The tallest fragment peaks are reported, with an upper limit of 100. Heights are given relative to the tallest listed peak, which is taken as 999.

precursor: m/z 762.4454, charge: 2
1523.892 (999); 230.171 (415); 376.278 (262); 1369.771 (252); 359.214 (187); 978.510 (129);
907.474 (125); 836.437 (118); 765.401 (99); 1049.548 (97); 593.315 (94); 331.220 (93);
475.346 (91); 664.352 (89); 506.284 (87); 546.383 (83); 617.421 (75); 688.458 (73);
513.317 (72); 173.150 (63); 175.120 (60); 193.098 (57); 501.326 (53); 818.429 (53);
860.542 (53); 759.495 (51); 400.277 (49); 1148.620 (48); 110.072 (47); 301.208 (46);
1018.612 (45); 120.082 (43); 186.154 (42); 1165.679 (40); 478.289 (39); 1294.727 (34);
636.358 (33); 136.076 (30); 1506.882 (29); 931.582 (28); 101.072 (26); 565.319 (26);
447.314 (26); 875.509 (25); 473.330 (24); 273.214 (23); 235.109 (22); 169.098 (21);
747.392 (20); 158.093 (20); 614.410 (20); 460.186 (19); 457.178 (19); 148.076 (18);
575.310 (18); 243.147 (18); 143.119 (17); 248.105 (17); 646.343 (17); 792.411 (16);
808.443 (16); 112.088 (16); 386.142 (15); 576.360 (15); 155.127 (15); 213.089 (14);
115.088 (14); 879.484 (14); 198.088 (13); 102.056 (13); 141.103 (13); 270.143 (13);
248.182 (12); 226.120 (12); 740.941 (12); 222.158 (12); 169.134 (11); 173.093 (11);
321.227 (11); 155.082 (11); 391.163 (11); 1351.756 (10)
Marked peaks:
- y1 +K[TMT6plex], 376.278
- y2 +V, 475.346
- y3 +A, 546.383
- y4 +A, 617.421
- y5 +A, 688.458
- y6 +A, 759.495
- y7 +T, 860.542
- y8 +A, 931.582
- y9 +S, 1018.612
- y10 +F, 1165.679
- b1 +[TMT6plex]-E, 359.214
- b2 +F, 506.284
- b3 +S, 593.315
- b4 +A, 664.352
- b5 +T, 765.401
- b6 +A, 836.437
- b7 +A, 907.474
- b8 +A, 978.510
- b9 +A, 1049.548
- b10 +V, 1148.620
- b3-18, 575.310
- b4-18, 646.343
- b5-18, 747.392
- b6-18, 818.429
- a1, 331.220
- a2, 478.289
- a3, 565.319
- a4, 636.358
- a6, 808.443
- a7, 879.484
- precursor, 1523.892
- int(AT-18), 155.082
- int(AT), 173.093
- int(FS), 235.109
- Imm-E, 102.056
- Imm-F, 120.082
- intact tag, 230.171
Proposed peptide: [TMT6plex]-EFSATAAAAVK[TMT6plex]
Chance of being right: 99%
PTMs: a TMT 6/10/11-plex tag on the N-terminus and a TMT 6/10/11-plex tag on K11
Calculated mass: 1522.8761 Da
Precursor mass error: +0.1 ppm
Explained intensity: 73%
Bond coverage: 10 of 10
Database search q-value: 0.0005
Protein's organism: Cupriavidus necator
Order taken from the database: none

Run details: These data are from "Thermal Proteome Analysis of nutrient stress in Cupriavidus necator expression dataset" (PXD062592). Sample species: Cupriavidus necator H16. The sample: strain: H16; material: cells. Protein digestion was performed with trypsin. The peptides were measured on Q Exactive. Fragment peaks have been charge-reduced to 1+ wherever their charge could be determined.